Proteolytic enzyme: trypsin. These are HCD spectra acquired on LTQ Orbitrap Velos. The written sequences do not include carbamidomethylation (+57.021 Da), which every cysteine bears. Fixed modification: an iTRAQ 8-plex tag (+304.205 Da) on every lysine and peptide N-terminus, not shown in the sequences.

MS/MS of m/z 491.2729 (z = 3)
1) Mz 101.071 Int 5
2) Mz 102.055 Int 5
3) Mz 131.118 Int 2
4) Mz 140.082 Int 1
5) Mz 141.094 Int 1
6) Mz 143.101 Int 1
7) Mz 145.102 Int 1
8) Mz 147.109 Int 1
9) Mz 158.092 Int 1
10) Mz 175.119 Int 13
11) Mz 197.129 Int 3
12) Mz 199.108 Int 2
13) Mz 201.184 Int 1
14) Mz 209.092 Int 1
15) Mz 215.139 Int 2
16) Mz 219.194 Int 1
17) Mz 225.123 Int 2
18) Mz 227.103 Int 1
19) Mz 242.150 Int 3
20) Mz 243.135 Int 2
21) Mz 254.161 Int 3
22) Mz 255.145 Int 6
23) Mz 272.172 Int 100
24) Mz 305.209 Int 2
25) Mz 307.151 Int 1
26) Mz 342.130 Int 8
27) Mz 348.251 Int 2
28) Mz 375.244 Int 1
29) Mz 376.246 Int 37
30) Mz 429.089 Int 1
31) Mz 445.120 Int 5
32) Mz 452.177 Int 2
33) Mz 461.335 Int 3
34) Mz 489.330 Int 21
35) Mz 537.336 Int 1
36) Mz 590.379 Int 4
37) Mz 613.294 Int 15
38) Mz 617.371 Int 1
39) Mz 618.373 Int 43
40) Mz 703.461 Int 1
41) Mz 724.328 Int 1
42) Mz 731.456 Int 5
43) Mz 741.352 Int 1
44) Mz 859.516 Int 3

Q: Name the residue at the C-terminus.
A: Residue: arginine (R).

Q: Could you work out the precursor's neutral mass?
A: Subtract 1.00728 from the m/z and multiply the result by 3: 1470.797 Da.

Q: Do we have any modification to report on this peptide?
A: No, nothing to report.

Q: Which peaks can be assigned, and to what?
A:
mz,ion
175.12,y1 +R
272.17,y2 +P
613.29,y5 +PED
307.15,y5++
741.35,y6 +Q
376.25,b1 +A
489.33,b2 +I
618.37,b3 +E
731.46,b4 +L
859.52,b5 +Q
158.09,y1-NH3
254.16,y2-H2O
255.15,y2-NH3
724.33,y6-NH3
348.25,a1
461.34,a2
590.38,a3
703.46,a4
199.11,int(PE-CO)
209.09,int(PE-H2O)
215.14,int(IE-CO)
225.12,int(IE-H2O)
227.10,int(PE)
242.15,int(LQ)
243.14,int(IE)
342.13,int(PED)
101.07,immonium Q
102.06,immonium E
305.21,whole tag

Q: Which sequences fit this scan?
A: AIELQPEDPR
Probability correct: 99%

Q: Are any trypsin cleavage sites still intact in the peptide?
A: No missed cleavages.

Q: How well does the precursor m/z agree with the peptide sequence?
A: The m/z should be 491.2734 in theory, so the error is -1.1 ppm.

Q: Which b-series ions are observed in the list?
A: b1, b2, b3, b4 and b5.